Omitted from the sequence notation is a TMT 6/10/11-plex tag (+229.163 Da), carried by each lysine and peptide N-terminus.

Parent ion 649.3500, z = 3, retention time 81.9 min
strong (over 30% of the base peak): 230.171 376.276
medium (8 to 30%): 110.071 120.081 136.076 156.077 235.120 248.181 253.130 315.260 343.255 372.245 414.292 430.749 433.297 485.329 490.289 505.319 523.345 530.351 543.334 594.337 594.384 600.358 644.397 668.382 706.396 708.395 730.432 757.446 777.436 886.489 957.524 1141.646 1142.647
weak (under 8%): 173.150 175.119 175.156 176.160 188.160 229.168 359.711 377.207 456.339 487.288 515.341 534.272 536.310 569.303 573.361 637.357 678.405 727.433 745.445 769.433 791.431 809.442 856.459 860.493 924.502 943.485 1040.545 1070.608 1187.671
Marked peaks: 376.276 [y1 +K], 505.319 [y2 +E], 668.382 [y3 +Y], 769.433 [y4 +T], 856.459 [y5 +S], 943.485 [y6 +S], 1040.545 [y7 +P], 569.303 [y8++ +P], 377.207 [b1 +M(ox)], 490.289 [b2 +L], 637.357 [b3 +F], 708.395 [b4 +A], 809.442 [b5 +T], 573.361 [b3-CH4SO], 644.397 [b4-CH4SO], 745.445 [b5-CH4SO], 791.431 [b5-H2O], 120.081 [Imm-F], 136.076 [Imm-Y], 230.171 [cleaved tag]
Matches:
- M(ox)LFATPPSSTYEK, 0.99
PTMs: oxidation on M1
Formula: C83[13C]8H142N16[15N]2O26S
Error: +0.5 ppm
Backbone bonds with an ion: 12 of 12
Species: Homo sapiens

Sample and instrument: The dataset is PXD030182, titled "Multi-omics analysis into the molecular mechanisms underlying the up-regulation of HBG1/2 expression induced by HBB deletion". The origin of the sample is Homo sapiens. Conditions of this sample: strain: HUDEP2; material: cells; mixed conditions: wild type and HBB knockout. Peptides were generated by digestion with trypsin. Mass spectrometer LTQ Orbitrap, fragmentation HCD.